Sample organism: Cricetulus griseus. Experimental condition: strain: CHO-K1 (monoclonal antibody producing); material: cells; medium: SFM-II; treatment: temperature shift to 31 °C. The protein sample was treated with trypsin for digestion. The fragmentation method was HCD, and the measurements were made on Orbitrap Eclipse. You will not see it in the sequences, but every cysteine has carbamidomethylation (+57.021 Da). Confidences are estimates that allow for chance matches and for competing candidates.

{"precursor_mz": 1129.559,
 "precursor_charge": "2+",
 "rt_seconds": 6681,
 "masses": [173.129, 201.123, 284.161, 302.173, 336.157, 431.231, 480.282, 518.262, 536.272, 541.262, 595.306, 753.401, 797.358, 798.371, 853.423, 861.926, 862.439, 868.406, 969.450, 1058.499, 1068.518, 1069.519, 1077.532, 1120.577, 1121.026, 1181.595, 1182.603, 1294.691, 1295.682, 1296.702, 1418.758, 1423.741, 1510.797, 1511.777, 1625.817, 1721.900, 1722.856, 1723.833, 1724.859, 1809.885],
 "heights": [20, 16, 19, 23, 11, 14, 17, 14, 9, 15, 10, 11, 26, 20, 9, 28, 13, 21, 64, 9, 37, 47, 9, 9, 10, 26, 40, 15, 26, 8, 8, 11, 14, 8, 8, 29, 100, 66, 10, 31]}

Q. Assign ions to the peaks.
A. y4 480.282, y5 +D 595.306, y7 +SD 797.358, y8 +A 868.406, y9 +T 969.450, y10 +V 1068.518, y11 +L 1181.595, y12 +L 1294.691, y13 +Q[Deamidated] 1423.741, y15 +DS 1625.817, y16 +P 1722.856, y16(2+) 861.926, y17 +S 1809.885, b2 +SL 201.123, b3 +T 302.173, b5 +FS 536.272, y16-17(2+) 853.423, y20-17(2+) 1077.532, b3-18 284.161, b4-18 431.231, b5-18 518.262, a2 173.129, precursor-17(2+) 1121.026, TFS internal 336.157, y10 iso1 1069.519

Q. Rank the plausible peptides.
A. SLTFSPDSQ[Deamidated]LLVTASDDGYIK 95%

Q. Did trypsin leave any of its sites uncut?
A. No missed cleavages.